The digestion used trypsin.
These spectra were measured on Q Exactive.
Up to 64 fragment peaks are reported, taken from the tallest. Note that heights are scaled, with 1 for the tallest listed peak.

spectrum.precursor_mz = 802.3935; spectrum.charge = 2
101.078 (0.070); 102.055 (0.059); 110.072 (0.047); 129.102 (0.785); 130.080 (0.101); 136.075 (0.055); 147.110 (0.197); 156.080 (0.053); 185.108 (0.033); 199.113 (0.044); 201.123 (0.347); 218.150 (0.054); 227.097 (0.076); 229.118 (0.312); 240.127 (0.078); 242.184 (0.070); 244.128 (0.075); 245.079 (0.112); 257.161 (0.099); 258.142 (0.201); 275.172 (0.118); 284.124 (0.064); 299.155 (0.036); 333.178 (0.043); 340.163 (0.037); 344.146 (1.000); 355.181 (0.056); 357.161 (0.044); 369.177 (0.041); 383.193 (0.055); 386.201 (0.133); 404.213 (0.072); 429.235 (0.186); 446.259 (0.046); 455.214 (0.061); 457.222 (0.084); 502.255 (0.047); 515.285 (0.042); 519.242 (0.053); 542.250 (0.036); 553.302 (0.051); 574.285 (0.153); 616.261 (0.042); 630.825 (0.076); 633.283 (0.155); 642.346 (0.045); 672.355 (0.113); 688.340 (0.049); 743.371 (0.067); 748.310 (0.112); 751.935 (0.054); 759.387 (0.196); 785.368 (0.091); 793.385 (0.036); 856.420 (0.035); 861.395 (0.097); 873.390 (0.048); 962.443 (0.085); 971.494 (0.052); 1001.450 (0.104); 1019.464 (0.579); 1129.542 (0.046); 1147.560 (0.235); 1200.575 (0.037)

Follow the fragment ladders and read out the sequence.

The neutral mass calculated from the precursor m/z 802.3935 and charge 2+ is 1602.772 Da.

y series read C-terminus first; origin at water plus a proton (19.018):
y2 275.172: +256.154 = a gap, perhaps K + Q
y3 404.213: +129.041 = E
y4 519.242: +115.029 = D
y5 633.283: +114.041 = N
y6 748.310: +115.027 = D
y7 861.395: +113.085 = L/I
y8 962.443: +101.048 = T
y9 1019.464: +57.021 = G
y10 1147.560: +128.096 = K
From the last y ion to the intact peptide (MH+): 456.22 = residues not identified by this step

b-ion ladder, read starting at the N-terminus, from a single proton (1.007):
b2 229.118: +228.111 = a gap, perhaps D + L/I, or E + V, or M + P
b3 344.146: +115.028 = D
b ion 642.346: +298.200 = residues not identified by this step
b ion 1200.575: +558.229 = residues not identified by this step
From the final b ion to the full peptide (MH+, water subtracted): 385.19 = residues not identified by this step

The complement of y 1147.560 lies 113.08 from b 344.146: L/I

Result: [228.111]DLKGTLDNDE[256.154], incomplete where a mass is shown. Each L may be isoleucine.

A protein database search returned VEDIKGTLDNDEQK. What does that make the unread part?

Gap 228.111 -> VE (228.111)
Gap 256.154 -> QK (256.154)
Its calculated mass is 1602.774 Da, and the precursor gives 1602.772.

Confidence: 99%
Peaks accounted for: y2+ (275.17), y3+ (404.21), y4+ (519.24), y5+ (633.28), y6+ (748.31), y7+ (861.40), y8+ (962.44), y9+ (1019.46), y10+ (1147.56), y10++ (574.29), y11++ (630.83), y12++ (688.34), b2+ (229.12), b3+ (344.15), b6+ (642.35), b11+ (1200.58), y1-H2O+ (129.10), y2-H2O+ (257.16), y2-NH3+ (258.14), y3-H2O+ (386.20), y5-NH3+ (616.26), y9-H2O+ (1001.45), y10-H2O+ (1129.54), a2+ (201.12), p-H2O++ (793.39), ED internal (245.08), imm. E (102.06)